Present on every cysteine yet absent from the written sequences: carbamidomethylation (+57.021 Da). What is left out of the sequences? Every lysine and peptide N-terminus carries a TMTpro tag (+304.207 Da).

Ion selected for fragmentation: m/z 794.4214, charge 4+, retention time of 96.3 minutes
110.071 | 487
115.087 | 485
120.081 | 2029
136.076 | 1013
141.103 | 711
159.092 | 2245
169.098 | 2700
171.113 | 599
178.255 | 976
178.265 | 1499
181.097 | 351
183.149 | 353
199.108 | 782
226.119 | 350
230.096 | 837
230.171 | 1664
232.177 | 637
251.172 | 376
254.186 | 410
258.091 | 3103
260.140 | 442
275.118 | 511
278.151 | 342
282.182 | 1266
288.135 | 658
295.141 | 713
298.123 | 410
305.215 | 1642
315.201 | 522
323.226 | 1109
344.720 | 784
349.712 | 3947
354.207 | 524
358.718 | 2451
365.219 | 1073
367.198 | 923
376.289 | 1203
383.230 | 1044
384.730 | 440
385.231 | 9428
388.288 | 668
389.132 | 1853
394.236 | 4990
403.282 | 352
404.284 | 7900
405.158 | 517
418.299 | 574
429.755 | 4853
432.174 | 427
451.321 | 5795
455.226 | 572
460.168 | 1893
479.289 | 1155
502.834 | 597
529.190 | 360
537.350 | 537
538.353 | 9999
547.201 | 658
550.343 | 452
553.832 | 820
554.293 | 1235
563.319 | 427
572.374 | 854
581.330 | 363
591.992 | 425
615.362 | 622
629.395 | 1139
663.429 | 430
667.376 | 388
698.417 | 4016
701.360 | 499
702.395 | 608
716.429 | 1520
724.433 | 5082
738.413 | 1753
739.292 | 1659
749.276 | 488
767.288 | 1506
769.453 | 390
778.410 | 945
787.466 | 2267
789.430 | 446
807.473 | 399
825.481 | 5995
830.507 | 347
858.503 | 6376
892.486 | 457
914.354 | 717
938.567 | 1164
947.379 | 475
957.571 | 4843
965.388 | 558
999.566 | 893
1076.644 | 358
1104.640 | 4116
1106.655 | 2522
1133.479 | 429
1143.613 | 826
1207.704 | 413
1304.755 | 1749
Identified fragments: y1 451.321; y2 538.353; y3 724.433; y4 825.481; y5 938.567; y7 1106.655; y7^2 553.832; y8 1207.704; y9 1304.755; b1 404.284; b3 572.374; b4 629.395; b5 716.429; b6 787.466; b7 858.503; b8 957.571; b9 1104.640; y3-NH3^2 354.207; y4-H2O 807.473; b5-H2O 698.417; b6-H2O 769.453; a1 376.289; a7 830.507; a9 1076.644; internal PA-CO 141.103; internal PA 169.098; internal AV 171.113; internal PT-H2O 181.097; internal PT 199.108; internal PAG 226.119; internal PC-CO 230.096; internal PC 258.091; internal TW-CO 260.140; internal PAI 282.182; internal TW 288.135; internal PTPA 367.198; internal TPAI 383.230; internal PCM 389.132; internal FPC 405.158; internal PAGSAA 455.226; internal PCMA 460.168; internal PCMAS 547.201; internal PTPAIT 581.330; Imm-F 120.081; Imm-Y 136.076; Imm-W 159.092; tag ion 305.215
Proposed sequence: VPAGSAAVFPCMASGYPTPAITWSK
ID confidence: 99%
Formula: C133[13C]14H226N30[15N]4O39S2 | Monoisotopic mass: 3173.6539 Da | Matched intensity: 62% | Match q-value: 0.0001 | Protein match: Basement membrane-specific heparan sulfate proteoglycan core protein (Hspg2, Q05793) | Position in protein: 2907-2931

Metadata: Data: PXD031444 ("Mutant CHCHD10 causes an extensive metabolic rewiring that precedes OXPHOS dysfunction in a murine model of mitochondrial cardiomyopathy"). In terms of species, the sample is from Mus musculus. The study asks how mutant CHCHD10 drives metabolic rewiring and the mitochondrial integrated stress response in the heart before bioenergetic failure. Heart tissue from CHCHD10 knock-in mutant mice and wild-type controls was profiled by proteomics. Protein digestion was performed with trypsin. Precursors were fragmented using HCD; instrument: Orbitrap Fusion Lumos.